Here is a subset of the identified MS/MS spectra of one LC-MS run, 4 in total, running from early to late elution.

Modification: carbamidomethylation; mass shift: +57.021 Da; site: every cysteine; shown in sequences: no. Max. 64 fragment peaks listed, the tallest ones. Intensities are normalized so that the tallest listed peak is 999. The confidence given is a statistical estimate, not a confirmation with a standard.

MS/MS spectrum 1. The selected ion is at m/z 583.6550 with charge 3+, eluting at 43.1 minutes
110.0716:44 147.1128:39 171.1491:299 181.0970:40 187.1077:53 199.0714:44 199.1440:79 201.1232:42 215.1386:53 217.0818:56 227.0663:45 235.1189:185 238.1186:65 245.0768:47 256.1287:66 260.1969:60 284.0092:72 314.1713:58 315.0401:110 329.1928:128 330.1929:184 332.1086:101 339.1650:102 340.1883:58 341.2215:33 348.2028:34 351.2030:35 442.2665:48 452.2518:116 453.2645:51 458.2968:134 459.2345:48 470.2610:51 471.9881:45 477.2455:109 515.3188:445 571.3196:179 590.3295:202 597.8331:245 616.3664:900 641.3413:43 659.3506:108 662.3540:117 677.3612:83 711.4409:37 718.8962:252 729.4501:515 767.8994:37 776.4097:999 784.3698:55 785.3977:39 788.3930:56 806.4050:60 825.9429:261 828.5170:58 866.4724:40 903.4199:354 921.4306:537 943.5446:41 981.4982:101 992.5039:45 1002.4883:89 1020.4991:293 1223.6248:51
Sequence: HPIEISEDVITGPTIK
Assignment confidence: 99%
Modifications: none; Molecular formula: C78H129N19O26; Precursor error: +4.3 ppm; Intensity explained: 58%; Cleavages seen: 13 of 15; From protein: Natural cytotoxicity triggering receptor 3 ligand 1 (NCR3LG1, Q68D85)
Identified fragments: 147.1128 [y1+], 260.1969 [y2+], 458.2968 [y4+], 515.3188 [y5+], 616.3664 [y6+], 729.4501 [y7+], 828.5170 [y8+], 943.5446 [y9+], 235.1189 [b2+], 348.2028 [b3+], 477.2455 [b4+], 590.3295 [b5+], 677.3612 [b6+], 806.4050 [b7+], 921.4306 [b8+], 1020.4991 [b9+], 711.4409 [y7-H2O+], 330.1929 [b3-H2O+], 459.2345 [b4-H2O+], 659.3506 [b6-H2O+], 788.3930 [b7-H2O+], 903.4199 [b8-H2O+], 1002.4883 [b9-H2O+], 992.5039 [a9+], 199.0714 [int. SE-H2O], 201.1232 [int. IS], 215.1386 [int. IT], 217.0818 [int. SE], 227.0663 [int. ED-H2O], 238.1186 [int. TGP-H2O], 245.0768 [int. ED], 256.1287 [int. TGP], 332.1086 [int. SED], 340.1883 [int. PIE], 110.0716 [H immonium]

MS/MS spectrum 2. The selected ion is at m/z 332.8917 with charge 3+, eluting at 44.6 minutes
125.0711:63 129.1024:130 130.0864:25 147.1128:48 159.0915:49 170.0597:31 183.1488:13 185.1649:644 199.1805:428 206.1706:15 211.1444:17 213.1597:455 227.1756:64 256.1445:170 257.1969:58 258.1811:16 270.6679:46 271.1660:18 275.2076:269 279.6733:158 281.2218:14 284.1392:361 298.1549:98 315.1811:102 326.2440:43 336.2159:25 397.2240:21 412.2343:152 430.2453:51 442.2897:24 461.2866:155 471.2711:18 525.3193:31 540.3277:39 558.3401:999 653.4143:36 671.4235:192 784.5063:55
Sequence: IVLIPWKK
Assignment confidence: 99%
Modifications: none; Molecular formula: C51H85N11O9; Precursor error: +0.1 ppm; Intensity explained: 92%; Cleavages seen: 7 of 7; From protein: Natural cytotoxicity triggering receptor 3 ligand 1 (NCR3LG1, Q68D85)
Identified fragments: 147.1128 [y1+], 275.2076 [y2+], 461.2866 [y3+], 558.3401 [y4+], 279.6733 [y4++], 671.4235 [y5+], 336.2159 [y5++], 784.5063 [y6+], 442.2897 [y7++], 213.1597 [b2+], 326.2440 [b3+], 129.1024 [y1-H2O+], 130.0864 [y1-NH3+], 257.1969 [y2-H2O+], 258.1811 [y2-NH3+], 540.3277 [y4-H2O+], 185.1649 [a2+], 183.1488 [int. IP-CO], 199.1805 [int. LI-CO], 211.1444 [int. IP], 227.1756 [int. LI], 256.1445 [int. PW-CO], 284.1392 [int. PW], 315.1811 [int. WK], 397.2240 [int. IPW], 412.2343 [int. PWK], 525.3193 [int. IPWK], 159.0915 [W immonium]

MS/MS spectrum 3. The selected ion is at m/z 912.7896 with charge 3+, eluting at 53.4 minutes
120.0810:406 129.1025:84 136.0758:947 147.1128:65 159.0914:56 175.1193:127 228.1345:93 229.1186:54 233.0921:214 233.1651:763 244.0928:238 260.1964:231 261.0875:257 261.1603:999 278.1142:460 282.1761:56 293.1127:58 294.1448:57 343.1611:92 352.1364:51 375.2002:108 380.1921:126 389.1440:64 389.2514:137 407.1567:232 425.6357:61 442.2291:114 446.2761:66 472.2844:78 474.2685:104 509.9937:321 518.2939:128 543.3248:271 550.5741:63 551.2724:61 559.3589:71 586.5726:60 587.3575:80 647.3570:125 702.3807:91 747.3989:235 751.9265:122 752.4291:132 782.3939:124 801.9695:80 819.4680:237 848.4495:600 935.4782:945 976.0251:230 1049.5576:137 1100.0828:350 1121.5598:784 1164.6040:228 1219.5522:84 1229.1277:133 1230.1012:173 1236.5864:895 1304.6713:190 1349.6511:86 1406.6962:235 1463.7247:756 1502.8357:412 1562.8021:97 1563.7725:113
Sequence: [Acetyl]-NSGADEIGKLFVGGLDWSTTQETLR
Assignment confidence: 99%
Modifications: acetylation on the N-terminus; Molecular formula: C119H186N32O42; Precursor error: +2.5 ppm; Intensity explained: 54%; Cleavages seen: 13 of 24; From protein: DAZ-associated protein 1 (DAZAP1, Q96EP5)
Identified fragments: 175.1193 [y1+], 389.2514 [y3+], 518.2939 [y4+], 747.3989 [y6+], 848.4495 [y7+], 935.4782 [y8+], 1121.5598 [y9+], 1236.5864 [y10+], 1406.6962 [y12+], 1463.7247 [y13+], 1562.8021 [y14+], 976.0251 [y17++], 244.0928 [b2+], 1219.5522 [y10-NH3+], 228.1345 [int. GGL], 229.1186 [int. LD], 233.1651 [int. LF-CO], 261.1603 [int. LF], 343.1611 [int. GGLD], 389.1440 [int. DWS], 446.2761 [int. GKLF], 120.0810 [F immonium], 159.0914 [W immonium]

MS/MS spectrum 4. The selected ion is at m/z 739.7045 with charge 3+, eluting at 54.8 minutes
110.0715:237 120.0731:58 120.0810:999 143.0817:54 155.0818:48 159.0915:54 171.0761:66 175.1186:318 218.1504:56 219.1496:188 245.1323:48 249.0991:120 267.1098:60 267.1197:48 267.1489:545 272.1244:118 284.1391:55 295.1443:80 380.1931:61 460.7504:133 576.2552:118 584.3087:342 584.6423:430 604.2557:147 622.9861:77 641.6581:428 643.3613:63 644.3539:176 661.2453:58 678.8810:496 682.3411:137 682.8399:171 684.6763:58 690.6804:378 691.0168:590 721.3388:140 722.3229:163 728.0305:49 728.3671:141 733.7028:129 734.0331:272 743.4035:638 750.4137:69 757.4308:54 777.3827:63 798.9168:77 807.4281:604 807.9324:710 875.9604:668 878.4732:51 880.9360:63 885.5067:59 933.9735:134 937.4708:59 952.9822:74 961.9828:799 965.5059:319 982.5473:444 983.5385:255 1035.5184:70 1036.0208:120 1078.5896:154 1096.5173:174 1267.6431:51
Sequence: FFGDHQEAFRPGAIVSPWR
Assignment confidence: 99%
Modifications: none; Molecular formula: C104H145N29O26; Precursor error: +0.1 ppm; Intensity explained: 71%; Cleavages seen: 12 of 18; From protein: Natural cytotoxicity triggering receptor 3 ligand 1 (NCR3LG1, Q68D85)
Identified fragments: 175.1186 [y1+], 644.3539 [y5+], 757.4308 [y6+], 885.5067 [y8+], 982.5473 [y9+], 643.3613 [y11++], 678.8810 [y12++], 743.4035 [y13++], 807.4281 [y14++], 875.9604 [y15++], 961.9828 [y17++], 641.6581 [y17+++], 1035.5184 [y18++], 690.6804 [y18+++], 295.1443 [b2+], 604.2557 [b5+], 798.9168 [y14-NH3++], 952.9822 [y17-H2O++], 722.3229 [b13-NH3++], 267.1489 [a2+], 576.2552 [a5+], 733.7028 [p-H2O+++], 734.0331 [p-NH3+++], 155.0818 [int. PG], 284.1391 [int. PW], 110.0715 [H immonium], 120.0810 [F immonium], 159.0915 [W immonium], 691.0168 [y18+++ iso1], 807.9324 [y14++ iso1], 1036.0208 [y18++ iso1]

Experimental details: Material from Homo sapiens was analysed. Fragmentation = HCD.